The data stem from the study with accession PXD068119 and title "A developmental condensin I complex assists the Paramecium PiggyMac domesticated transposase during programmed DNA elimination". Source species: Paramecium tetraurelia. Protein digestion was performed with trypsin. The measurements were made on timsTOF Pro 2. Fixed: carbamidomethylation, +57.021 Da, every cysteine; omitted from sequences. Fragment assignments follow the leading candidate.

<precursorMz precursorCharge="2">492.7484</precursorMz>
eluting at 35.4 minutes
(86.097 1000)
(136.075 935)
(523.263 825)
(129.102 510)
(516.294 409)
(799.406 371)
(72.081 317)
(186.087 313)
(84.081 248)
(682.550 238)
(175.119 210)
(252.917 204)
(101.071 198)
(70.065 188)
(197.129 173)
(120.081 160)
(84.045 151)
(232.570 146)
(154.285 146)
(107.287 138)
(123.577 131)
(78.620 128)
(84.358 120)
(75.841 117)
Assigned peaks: [(175.12, "y(1)"), (523.26, "y(4)"), (799.41, "y(6)"), (186.09, "b(2)"), (86.10, "imm(L/I)"), (120.08, "imm(F)"), (136.08, "imm(Y)")]
Call: ANYLFNSR
Estimated confidence: fairly high
Formula: C44H65N13O13 | Precursor error: -0.2 ppm | Observed mass: 983.482 Da